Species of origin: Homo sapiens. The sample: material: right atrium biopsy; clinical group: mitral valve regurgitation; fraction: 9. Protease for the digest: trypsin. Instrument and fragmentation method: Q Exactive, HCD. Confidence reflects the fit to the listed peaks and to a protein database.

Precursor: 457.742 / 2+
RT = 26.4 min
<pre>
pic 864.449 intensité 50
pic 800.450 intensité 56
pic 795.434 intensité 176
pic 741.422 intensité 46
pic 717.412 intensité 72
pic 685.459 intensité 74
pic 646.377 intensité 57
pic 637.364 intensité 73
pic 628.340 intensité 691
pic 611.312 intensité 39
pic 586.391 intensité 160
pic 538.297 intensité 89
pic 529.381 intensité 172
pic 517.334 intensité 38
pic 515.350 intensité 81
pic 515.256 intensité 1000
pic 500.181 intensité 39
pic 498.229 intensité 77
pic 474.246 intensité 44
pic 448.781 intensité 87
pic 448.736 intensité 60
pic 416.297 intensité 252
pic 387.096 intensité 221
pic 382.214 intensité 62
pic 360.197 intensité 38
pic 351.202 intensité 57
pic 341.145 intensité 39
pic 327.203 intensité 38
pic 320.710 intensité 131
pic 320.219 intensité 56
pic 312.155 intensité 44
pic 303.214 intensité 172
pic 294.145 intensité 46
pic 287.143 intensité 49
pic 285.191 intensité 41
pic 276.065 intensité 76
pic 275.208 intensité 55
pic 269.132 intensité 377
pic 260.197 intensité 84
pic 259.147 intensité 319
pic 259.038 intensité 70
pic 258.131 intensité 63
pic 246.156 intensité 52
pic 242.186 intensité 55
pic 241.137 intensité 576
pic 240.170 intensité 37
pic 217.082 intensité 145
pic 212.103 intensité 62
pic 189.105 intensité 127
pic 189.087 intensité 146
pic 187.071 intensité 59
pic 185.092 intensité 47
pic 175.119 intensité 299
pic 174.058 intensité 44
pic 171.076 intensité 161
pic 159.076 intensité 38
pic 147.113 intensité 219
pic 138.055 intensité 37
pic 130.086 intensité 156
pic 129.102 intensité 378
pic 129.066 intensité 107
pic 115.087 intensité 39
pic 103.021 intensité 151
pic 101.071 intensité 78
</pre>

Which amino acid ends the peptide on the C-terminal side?
Arginine, i.e. R.

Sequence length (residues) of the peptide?
The peptide is 7 residues long.

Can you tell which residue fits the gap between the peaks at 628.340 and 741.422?
Observed 113.082, residue mass 113.084, matched to leucine or isoleucine (L/I).

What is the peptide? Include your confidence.
[Acetyl]-MINPELR
Assignment confidence: probable

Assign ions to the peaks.
b1+ 174.06, y1+ 175.12, a2+ 259.15, b2-H2O+ 269.13, b2+ 287.14, internal NPE 341.15, precursor-H2O++ 448.74, y5-NH3+ 611.31, y5+ 628.34, y6+ 741.42

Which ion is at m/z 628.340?
m/z 628.340 is y5+: the last 5 residues (NPELR), charge 1+.

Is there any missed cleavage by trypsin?
No missed cleavages.

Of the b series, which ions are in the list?
b1 and b2.